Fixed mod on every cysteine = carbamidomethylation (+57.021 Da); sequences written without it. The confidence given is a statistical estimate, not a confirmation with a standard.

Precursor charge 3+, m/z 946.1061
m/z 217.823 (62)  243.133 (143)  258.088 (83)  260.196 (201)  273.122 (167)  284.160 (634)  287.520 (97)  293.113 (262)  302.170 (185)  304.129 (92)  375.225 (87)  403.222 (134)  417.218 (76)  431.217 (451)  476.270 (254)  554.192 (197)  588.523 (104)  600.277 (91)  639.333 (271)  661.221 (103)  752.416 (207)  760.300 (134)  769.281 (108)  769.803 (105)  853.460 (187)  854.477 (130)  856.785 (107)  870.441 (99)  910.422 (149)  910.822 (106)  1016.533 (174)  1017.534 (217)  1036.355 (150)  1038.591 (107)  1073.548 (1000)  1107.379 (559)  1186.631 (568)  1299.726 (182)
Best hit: STIEPCSSNDTCNALLGYTLYTDLK
Certainty: 0.99
Modifications: only the fixed ones; Calculated mass: 2835.2943 Da; Intensity explained: 56%; Backbone bonds with an ion: 11 of 24; Protein: LysM domain-containing GPI-anchored protein 1 (LYM1, Q93ZH0); Residues: 29-53; Measured neutral mass: 2835.296 Da
Matched peaks:
260.196 y2
375.225 y3
476.270 y4
639.333 y5
752.416 y6
853.460 y7
1016.533 y8
1073.548 y9
1186.631 y10
1299.726 y11
302.170 b3
284.160 b3-H2O
243.133 int IE
258.088 int PC
661.221 int PCSSND
1017.534 y8 iso1

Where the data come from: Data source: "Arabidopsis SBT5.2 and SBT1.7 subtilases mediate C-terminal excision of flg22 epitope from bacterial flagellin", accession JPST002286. Proteins were subjected to digestion with trypsin. Mass spectrometer: Q Exactive. Fragmentation method: HCD.